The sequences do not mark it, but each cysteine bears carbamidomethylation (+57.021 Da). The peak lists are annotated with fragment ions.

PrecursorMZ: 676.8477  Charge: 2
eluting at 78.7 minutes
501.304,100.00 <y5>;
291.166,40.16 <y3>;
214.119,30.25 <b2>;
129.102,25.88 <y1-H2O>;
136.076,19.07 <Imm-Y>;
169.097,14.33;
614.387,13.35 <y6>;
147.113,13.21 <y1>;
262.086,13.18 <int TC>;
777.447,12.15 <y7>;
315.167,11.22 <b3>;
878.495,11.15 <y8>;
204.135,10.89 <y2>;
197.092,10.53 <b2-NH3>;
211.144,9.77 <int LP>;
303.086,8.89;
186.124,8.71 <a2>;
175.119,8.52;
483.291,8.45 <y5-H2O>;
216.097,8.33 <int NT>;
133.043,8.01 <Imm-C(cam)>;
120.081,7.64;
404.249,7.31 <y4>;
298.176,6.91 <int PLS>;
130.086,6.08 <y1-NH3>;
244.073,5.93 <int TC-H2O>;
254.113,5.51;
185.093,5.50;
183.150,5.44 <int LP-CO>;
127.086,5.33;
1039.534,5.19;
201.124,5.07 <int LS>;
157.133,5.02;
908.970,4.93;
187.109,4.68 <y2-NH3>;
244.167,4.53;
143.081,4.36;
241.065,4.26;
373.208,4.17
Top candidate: VNTCTYLPLSGK 99%
Modifications: only the fixed ones
Formula: C59H97N15O19S
Precursor mass error: +0.2 ppm
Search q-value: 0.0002

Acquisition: The sample was obtained from Aspergillus fumigatus CEA10. The sample: strain: CEA10; extract: SDS buffer extract. Protease: trypsin. Recorded on Q Exactive HF.